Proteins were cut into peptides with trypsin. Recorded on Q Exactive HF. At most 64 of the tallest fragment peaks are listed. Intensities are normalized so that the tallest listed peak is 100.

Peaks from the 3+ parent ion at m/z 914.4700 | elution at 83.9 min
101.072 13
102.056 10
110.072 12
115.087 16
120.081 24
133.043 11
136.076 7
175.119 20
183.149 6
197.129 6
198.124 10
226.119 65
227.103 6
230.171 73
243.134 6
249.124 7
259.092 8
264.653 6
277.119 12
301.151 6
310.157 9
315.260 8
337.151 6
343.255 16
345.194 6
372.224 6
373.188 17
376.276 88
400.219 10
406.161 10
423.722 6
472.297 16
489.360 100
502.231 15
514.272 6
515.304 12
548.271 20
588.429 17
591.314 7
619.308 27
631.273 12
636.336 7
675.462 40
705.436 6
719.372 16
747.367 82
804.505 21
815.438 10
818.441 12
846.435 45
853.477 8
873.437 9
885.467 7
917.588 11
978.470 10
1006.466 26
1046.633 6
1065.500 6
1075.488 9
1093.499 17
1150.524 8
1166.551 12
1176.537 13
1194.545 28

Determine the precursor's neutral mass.
Evaluating 3 × (m/z − 1.00728) gives 2740.388 Da.

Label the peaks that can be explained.
y1 +K[+229.1629] = 376.276; y2 +L = 489.360; y3 +V = 588.429; y4 +S = 675.462; y5 +E = 804.505; y6 +L = 917.588; y7 +E = 1046.633; b3 +[+229.1629]-GTC[+57.0215] = 548.271; b4 +A = 619.308; b5 +Q = 747.367; b6 +V = 846.435; b7 +C[+57.0215] = 1006.466; b8 +S = 1093.499; b9 +T = 1194.545; y7-NH3++ = 515.304; b8-H2O = 1075.488; b9-H2O = 1176.537; a4 = 591.314; a5 = 719.372; a6 = 818.441; a7 = 978.470; a8 = 1065.500; a9 = 1166.551; int. PQ-CO = 198.124; int. PQ = 226.119; int. EL = 243.134; int. FE-CO = 249.124; int. EE = 259.092; int. FE = 277.119; int. PQF = 373.188; int. FEE = 406.161; int. PQFE = 502.231; int. PQFEE = 631.273; immonium Q = 101.072; immonium E = 102.056; immonium F = 120.081; immonium C(cam) = 133.043; cleaved tag = 230.171

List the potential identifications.
[+229.1629]-GTC[+57.0215]AQVC[+57.0215]STPQFEELESVLK[+229.1629] [0.99]

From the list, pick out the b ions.
b3, b4, b5, b6, b7, b8 and b9.